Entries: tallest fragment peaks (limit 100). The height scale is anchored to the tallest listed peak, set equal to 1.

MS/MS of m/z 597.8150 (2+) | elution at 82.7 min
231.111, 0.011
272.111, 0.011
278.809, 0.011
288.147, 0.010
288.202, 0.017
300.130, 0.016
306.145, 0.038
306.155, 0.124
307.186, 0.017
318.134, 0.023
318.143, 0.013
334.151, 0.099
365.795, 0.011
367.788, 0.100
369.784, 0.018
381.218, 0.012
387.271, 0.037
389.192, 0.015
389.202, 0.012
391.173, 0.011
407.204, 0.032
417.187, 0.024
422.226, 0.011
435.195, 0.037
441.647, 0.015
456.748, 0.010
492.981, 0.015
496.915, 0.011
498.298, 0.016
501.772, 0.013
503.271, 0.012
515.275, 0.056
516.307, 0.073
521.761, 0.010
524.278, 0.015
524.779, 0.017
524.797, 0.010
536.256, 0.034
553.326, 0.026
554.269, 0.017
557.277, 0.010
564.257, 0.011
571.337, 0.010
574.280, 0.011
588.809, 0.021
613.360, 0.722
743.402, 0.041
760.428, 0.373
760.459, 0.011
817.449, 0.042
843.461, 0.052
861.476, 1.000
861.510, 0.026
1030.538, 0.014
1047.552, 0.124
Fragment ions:
  288.20 y2
  306.16 a2
  307.19 y5²⁺
  334.15 b2
  387.27 y3
  407.20 a3
  417.19 b3-H2O
  435.20 b3
  498.30 y4-H2O
  515.28 y8-H2O²⁺
  516.31 y4
  524.28 y8²⁺
  524.78 y8²⁺ iso1
  564.26 b4-H2O
  588.81 prec-H2O²⁺
  613.36 y5
  743.40 y6-NH3
  760.43 y6
  843.46 y7-H2O
  861.48 y7
  1030.54 y8-NH3
  1047.55 y8
Sequences that fit:
- FWTFPEVLR, confident, 99%
Modified residues: none
Molecular formula: C60H83N13O13
Theoretical neutral mass: 1193.6233 Da
Error: -6.6 ppm
Backbone bonds with an ion: 7 of 8
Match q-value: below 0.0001

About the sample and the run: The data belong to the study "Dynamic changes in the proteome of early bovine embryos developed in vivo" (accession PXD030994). The sample material stems from Bos taurus. The study follows proteome changes across preimplantation development of bovine embryos produced in vivo in superovulated, inseminated donor cows. Pools of embryos at successive stages (8-12 cell, morula, compact morula, blastocyst in these runs) were compared by label-free spectral counting, with pairwise comparisons between consecutive stages. The sample: strain: Holstein (donor dams); material: pooled embryos; setting: developed in vivo; time: 8-12 cell stage. Enzyme: trypsin. Data were collected on timsTOF Pro.